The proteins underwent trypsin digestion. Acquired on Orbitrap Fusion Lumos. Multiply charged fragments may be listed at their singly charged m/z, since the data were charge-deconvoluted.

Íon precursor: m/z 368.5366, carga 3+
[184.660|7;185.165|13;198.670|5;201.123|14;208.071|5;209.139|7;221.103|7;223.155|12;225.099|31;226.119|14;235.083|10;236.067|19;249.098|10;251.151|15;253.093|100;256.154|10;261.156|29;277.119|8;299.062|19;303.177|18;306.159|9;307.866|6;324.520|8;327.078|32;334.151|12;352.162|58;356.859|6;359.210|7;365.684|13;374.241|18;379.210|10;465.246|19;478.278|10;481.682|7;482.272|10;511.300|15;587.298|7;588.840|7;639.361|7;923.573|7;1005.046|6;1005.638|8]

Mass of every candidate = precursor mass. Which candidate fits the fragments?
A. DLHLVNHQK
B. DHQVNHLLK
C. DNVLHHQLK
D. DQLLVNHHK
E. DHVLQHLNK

Best fit: E
Ion matches (b and y): 0 for A, 1 for B, 0 for C, 0 for D and 9 for E.

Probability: 99%
Assignments: 223.16 (internal-HL-CO) | 225.10 (a2) | 235.08 (b2-H2O) | 251.15 (internal-HL) | 253.09 (b2) | 256.15 (y4++) | 261.16 (y2) | 334.15 (b3-H2O) | 352.16 (b3) | 365.68 (b6++) | 374.24 (y3) | 379.21 (internal-LQH) | 465.25 (b4) | 478.28 (internal-HVLQ) | 511.30 (y4) | 639.36 (y5)